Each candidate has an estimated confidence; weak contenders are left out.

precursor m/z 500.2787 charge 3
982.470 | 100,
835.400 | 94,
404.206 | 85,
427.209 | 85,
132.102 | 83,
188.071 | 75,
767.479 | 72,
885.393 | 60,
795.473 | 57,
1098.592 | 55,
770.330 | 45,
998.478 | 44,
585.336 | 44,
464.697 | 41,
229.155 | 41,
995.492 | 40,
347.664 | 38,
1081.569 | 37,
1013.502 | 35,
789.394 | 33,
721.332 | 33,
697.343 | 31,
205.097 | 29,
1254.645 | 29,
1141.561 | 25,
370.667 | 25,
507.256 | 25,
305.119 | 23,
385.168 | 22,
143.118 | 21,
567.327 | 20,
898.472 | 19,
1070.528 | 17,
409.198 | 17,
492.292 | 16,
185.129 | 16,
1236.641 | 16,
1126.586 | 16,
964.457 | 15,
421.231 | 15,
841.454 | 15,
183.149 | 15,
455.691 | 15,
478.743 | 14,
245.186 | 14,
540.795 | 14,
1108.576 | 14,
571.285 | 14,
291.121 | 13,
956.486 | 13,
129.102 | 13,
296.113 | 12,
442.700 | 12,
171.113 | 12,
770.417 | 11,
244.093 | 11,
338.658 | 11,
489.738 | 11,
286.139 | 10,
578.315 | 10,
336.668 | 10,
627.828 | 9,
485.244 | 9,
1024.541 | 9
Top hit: QRKDELADGIAGIL
ID confidence: 99%
Modified residues: none; Chemical formula: C64H111N19O22; Calculated mass: 1497.8151 Da; Intensity explained: 21%; Bond coverage: 7 of 13; Source protein: Ribonuclease P protein subunit p30 (CELE_H35B03.2, V6CJB4); Taxon: Caenorhabditis elegans; Precursor neutral mass: 1497.814 Da; Termini: one end was not made by the enzyme; Stretches of unproven order: Q1-L6, A11-G12
Peaks accounted for:
- y1, 132.10
- y2, 245.19
- b6, 770.42
- b7, 841.45
- b7(2+), 421.23
- b8, 956.49
- b8(2+), 478.74
- b9, 1013.50
- b9(2+), 507.26
- b10, 1126.59
- b12, 1254.65
- b12(2+), 627.83
- b9-H2O, 995.49
- b10-H2O, 1108.58
- b12-H2O, 1236.64
- a10, 1098.59

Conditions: The origin of the sample is Caenorhabditis elegans. The sample: strain: syp-4::ha(ie29); gfp::cosa-1(meIs8); genotype: HA-tagged SYP-4, GFP-tagged COSA-1; material: meiotic nuclei from germline; time: young adult (48 hours after L1); medium: peptone-enriched nematode growth medium with E. coli OP50; treatment: bait: anti-HA antibody (SYP-4::HA); extract: anti-HA immunoprecipitation, in-gel digestion. Cleavage enzyme: chymotrypsin.